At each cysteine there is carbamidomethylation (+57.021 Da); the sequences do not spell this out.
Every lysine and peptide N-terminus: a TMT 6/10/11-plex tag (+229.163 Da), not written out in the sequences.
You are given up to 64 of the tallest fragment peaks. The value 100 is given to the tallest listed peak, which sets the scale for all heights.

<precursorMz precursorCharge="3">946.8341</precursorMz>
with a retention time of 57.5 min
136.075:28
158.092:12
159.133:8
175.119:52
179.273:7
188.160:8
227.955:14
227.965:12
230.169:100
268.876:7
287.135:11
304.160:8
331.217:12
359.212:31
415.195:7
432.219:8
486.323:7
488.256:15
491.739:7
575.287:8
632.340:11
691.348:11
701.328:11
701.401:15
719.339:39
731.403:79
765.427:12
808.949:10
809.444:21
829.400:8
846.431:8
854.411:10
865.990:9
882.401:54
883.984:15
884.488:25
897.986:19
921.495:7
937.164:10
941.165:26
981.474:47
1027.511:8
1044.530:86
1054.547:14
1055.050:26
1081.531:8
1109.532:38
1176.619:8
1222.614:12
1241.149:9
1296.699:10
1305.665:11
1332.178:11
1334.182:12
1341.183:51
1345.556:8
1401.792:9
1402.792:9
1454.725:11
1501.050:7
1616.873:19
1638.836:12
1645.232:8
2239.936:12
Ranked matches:
- EESGSYVQISQKPTDVSLQER 0.99
Modifications: only the fixed ones | Theoretical neutral mass: 2837.4813 Da | Explained intensity: 73% | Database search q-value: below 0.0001
Assignments:
230.169 whole tag
1044.530 y9
731.403 y6
882.401 b6
175.119 y1
981.474 b7
719.339 b5
1109.532 b8
359.212 b1
136.075 imm. Y
1055.050 b15^2 isotope
941.165 p-NH3^3
897.986 b12^2
1616.873 y12
488.256 b2
701.401 y10^2
1054.547 b15^2
158.092 y1-NH3
331.217 a1
765.427 y11^2
1222.614 b9
632.340 y5
701.328 b5-H2O
691.348 a5
287.135 y2-NH3
808.949 y12^2
854.411 a6
1402.792 y10 isotope
1401.792 y10
1027.511 y9-NH3
829.400 y7-NH3
432.219 y3
846.431 y7
1081.531 a8
304.160 y2
575.287 b3
486.323 internal-QK
415.195 y3-NH3

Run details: Organism of origin: Drosophila melanogaster. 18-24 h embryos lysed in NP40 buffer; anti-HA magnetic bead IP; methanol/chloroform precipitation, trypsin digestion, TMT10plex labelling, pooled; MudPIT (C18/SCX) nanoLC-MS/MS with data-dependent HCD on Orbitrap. Sample conditions: material: embryos; time: 18-24 h after egg laying; extract: anti-HA immunoprecipitation; mixed conditions: BRWD3-HA IP and Oregon-R control IP, 3 replicates each. Protein cleavage by trypsin. The measurements used Orbitrap Fusion as the mass spectrometer and HCD for fragmentation.